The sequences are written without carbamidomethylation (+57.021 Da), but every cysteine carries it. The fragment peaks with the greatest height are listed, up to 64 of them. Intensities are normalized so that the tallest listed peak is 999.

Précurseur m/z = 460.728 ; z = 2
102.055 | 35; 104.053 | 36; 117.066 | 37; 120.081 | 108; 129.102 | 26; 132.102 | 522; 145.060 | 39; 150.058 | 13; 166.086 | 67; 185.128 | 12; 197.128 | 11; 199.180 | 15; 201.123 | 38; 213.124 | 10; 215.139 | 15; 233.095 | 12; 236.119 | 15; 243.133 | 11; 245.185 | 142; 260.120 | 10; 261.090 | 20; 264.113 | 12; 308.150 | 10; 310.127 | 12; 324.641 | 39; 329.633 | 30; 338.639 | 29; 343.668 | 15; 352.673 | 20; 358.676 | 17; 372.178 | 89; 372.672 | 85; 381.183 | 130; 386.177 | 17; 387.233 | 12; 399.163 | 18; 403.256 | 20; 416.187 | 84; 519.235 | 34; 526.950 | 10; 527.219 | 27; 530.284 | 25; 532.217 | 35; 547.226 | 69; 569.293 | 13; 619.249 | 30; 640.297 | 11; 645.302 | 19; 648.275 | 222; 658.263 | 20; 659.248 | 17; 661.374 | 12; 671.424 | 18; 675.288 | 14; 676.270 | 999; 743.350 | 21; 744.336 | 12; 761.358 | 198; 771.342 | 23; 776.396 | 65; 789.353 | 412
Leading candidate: GSDRMELL [very high]
Mods: none
Explained intensity: 76%
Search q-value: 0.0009
Organism: Homo sapiens
Neutral mass: 919.441 Da
Stretches of unproven order: G1-S2
Fragment matches:
102.055	E immonium
104.053	M immonium
117.066	a2
132.102	y1
145.060	b2
215.139	internal-EL-CO
233.095	internal-ME-CO
243.133	internal-EL
245.185	y2
261.090	internal-ME
329.633	b6-H2O(2+)
338.639	b6(2+)
386.177	b7-H2O(2+)
399.163	b4-NH3
416.187	b4
519.235	a5
532.217	internal-DRME
547.226	b5
648.275	a6
658.263	b6-H2O
659.248	b6-NH3
661.374	y5
676.270	b6
761.358	a7
771.342	b7-H2O
776.396	y6
789.353	b7

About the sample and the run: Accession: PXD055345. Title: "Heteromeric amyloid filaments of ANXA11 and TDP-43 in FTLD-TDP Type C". organism=Homo sapiens. Conditions of this sample: material: prefrontal cortex, sarkosyl-insoluble filament extract; clinical group: FTLD-TDP type C; extract: sarkosyl-insoluble, chymotrypsin digest; fraction: 1. Protease used: chymotrypsin. Tandem mass spectra were obtained on Q Exactive Plus by means of HCD fragmentation.